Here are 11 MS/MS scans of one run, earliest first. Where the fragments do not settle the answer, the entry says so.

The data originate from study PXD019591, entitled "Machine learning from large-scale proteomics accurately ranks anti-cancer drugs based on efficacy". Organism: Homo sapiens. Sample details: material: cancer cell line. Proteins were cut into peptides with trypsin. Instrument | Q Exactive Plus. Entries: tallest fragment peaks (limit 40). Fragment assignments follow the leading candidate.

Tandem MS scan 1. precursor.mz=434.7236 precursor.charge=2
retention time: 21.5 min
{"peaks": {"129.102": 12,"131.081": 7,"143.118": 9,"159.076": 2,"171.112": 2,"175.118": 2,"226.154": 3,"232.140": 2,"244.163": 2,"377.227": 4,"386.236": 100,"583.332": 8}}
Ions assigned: 175.118 is y1, 232.140 is y2
Match: KAKQT(+79.97)GR - possible

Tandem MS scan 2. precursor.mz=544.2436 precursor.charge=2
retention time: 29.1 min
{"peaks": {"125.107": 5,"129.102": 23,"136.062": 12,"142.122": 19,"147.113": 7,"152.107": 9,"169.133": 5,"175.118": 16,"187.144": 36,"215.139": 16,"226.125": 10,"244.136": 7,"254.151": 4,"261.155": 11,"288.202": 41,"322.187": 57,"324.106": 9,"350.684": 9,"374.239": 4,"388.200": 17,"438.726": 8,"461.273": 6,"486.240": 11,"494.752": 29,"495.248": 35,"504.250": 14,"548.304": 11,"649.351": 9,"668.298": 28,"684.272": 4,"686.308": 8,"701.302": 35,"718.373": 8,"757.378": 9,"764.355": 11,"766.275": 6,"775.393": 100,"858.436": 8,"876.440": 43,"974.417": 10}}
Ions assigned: no ion series assigned
Match: not identified

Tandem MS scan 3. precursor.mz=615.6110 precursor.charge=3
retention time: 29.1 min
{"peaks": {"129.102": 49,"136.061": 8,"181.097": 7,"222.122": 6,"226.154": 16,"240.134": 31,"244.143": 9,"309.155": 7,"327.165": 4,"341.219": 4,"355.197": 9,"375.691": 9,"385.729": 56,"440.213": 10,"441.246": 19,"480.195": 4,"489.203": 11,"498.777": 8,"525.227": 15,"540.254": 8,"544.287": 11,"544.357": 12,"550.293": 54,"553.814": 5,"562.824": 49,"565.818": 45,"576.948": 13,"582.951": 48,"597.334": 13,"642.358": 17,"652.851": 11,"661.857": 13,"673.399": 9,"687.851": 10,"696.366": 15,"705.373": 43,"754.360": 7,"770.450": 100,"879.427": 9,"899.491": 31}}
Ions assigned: no ion series assigned
Match: no confident match

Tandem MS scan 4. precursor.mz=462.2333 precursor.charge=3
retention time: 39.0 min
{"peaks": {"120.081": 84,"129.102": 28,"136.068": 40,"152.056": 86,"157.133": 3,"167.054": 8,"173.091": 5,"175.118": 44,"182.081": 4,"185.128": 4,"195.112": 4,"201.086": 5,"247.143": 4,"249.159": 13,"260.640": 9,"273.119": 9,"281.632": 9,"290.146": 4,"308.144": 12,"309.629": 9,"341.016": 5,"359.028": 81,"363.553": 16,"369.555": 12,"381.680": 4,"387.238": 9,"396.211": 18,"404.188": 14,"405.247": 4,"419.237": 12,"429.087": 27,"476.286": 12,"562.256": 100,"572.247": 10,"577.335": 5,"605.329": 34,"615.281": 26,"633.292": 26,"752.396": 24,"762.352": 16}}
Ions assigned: no ion series assigned
Match: none found

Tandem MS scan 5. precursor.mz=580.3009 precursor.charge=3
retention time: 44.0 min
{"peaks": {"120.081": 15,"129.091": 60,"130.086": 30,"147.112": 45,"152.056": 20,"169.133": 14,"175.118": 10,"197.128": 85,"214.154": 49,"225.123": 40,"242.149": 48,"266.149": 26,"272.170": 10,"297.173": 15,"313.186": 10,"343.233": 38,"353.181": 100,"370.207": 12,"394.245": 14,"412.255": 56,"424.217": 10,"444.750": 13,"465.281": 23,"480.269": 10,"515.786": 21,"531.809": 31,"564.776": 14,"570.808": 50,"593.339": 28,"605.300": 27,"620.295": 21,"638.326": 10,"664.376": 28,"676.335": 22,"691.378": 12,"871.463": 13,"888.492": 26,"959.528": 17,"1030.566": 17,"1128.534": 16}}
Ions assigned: no ion series assigned
Match: unassigned

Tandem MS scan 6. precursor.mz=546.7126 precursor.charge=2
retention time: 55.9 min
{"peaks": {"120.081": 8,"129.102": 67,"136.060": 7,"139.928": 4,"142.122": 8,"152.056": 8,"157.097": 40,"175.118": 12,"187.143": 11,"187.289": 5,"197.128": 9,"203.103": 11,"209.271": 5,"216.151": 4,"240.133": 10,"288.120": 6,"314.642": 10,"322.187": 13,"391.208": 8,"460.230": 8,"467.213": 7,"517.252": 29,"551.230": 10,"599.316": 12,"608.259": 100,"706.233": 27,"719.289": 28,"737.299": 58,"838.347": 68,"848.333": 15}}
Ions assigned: no ion series assigned
Match: no peptide assigned

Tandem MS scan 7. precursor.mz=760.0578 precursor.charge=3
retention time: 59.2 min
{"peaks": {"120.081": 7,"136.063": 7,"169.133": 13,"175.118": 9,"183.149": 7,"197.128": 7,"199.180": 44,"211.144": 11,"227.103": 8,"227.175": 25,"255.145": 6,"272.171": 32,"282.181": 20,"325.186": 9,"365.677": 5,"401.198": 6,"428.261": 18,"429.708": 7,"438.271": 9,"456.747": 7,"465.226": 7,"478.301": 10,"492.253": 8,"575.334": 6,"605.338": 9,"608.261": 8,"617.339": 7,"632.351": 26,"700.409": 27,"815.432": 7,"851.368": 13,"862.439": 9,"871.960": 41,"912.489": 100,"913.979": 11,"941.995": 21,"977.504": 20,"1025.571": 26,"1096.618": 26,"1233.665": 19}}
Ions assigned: 175.118 is y1, 700.409 is y6, 815.432 is y7, 912.489 is y8, 456.747 is y8(2+), 1025.571 is y9, 1096.618 is y10, 1233.665 is y11, 617.339 is y11(2+), 871.960 is y16(2+), 227.175 is b2, 941.995 is y18-H3PO4(2+), 977.504 is y19-H3PO4(2+), 438.271 is b5-H3PO4, 199.180 is a2, 183.149 is int LP-CO, 211.144 is int LP, 227.103 is int PE, 282.181 is int ALP, 492.253 is int PSVHA, 605.338 is int PSVHAL
Match: LLAGT(+79.97)PEPSVHALPDALNNLR - confident
Monoisotopic mass: 2277.1518 Da
Backbone bonds with an ion: 9 of 20
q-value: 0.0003
Protein: Delta-like protein 3 (DLL3, Q9NYJ7)
Location: 528-548
Species: Homo sapiens
Residues the ladder does not order: A3-T5, P6-V10, A16-L20

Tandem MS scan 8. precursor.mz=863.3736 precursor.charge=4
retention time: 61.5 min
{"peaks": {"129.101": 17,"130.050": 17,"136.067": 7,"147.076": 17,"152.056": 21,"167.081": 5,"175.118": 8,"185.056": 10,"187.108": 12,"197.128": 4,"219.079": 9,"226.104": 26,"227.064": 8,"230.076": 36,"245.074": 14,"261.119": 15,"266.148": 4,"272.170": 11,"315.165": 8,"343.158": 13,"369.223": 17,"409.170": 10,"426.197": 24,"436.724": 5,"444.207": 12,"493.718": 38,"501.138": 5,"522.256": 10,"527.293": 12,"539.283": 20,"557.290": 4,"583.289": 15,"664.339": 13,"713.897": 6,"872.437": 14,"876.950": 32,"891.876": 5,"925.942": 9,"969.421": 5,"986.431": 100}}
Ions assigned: no ion series assigned
Match: none found

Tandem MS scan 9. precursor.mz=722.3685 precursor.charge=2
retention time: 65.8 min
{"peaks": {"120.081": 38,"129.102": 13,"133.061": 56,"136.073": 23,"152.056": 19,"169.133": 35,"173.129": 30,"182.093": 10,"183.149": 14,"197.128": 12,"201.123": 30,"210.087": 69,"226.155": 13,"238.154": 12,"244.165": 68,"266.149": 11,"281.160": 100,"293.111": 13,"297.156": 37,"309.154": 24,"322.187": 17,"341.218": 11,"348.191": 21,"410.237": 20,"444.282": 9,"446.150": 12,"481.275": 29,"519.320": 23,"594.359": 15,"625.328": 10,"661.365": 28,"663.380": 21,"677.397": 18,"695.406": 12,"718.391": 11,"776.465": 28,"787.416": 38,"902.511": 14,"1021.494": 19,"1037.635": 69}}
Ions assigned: no ion series assigned
Match: none found

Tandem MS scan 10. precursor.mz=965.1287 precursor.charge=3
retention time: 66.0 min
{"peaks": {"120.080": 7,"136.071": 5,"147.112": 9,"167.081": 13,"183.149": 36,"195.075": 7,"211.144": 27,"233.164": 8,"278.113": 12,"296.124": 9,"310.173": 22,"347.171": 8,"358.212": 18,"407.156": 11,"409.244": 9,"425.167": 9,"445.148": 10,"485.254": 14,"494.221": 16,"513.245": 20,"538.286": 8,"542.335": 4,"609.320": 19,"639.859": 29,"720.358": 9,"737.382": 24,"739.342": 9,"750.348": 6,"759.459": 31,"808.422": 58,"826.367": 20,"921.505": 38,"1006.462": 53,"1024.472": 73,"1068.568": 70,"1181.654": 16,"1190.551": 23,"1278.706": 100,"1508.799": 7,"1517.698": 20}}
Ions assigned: no ion series assigned
Match: unassigned

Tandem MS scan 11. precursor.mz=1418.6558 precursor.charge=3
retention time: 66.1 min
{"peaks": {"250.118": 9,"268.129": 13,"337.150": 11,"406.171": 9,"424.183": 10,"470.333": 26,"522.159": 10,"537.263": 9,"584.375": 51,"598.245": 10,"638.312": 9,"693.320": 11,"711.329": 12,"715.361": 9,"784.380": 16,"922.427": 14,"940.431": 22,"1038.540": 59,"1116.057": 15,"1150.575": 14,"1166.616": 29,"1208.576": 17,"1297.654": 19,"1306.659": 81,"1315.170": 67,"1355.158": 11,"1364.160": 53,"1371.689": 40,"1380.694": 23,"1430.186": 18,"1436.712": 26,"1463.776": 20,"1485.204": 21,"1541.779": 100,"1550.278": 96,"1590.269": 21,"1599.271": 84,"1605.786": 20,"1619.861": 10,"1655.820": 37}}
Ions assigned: 470.333 is y4, 584.375 is y5, 1166.616 is y11, 1463.776 is y14, 1038.540 is y19(2+), 1430.186 is y26(2+), 522.159 is b5-H2O
Match: SSS(+79.97)PTSSLTQPIEMPTLSSS(+79.97)PTEERPTVGPGQQDNPLLK - unlikely; alternatively S(+79.97)SSPTSSLTQPIEMPTLSSS(+79.97)PTEERPTVGPGQQDNPLLK - unlikely; alternatively SSS(+79.97)PTSSLTQPIEMPTLS(+79.97)SSPTEERPTVGPGQQDNPLLK - unlikely
The peaks do not settle the modification site.